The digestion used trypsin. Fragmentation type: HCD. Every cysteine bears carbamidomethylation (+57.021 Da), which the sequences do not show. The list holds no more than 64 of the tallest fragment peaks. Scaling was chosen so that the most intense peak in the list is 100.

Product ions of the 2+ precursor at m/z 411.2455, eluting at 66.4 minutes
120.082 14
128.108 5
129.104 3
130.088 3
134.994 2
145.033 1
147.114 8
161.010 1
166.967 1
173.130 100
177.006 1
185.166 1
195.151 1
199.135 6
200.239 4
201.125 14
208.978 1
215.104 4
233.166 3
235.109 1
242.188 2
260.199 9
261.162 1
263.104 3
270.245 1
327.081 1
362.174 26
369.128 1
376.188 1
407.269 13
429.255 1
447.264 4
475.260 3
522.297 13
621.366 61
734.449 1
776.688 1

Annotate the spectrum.
* 147.114 = y1
* 260.199 = y2
* 407.269 = y3
* 522.297 = y4
* 621.366 = y5
* 734.449 = y6
* 201.125 = b2
* 129.104 = y1-H2O
* 130.088 = y1-NH3
* 242.188 = y2-H2O
* 173.130 = a2
* 215.104 = internal-VD
* 233.166 = internal-FI-CO
* 235.109 = internal-DF-CO
* 261.162 = internal-FI
* 263.104 = internal-DF
* 362.174 = internal-VDF
* 376.188 = internal-DFI
* 475.260 = internal-IVDF
* 120.082 = F immonium

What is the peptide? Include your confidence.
{"SIVDFIK": "very likely", "SLVDFLK": "long shot"}

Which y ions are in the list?
y1, y2, y3, y4, y5 and y6.

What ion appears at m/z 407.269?
m/z 407.269, ion y3, the last 3 residues (FIK), charge 1+.

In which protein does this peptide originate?
Carboxypeptidase A2 (CPA2, P48052), residues 288 to 294; the same sequence is also encoded elsewhere (other genes: 2).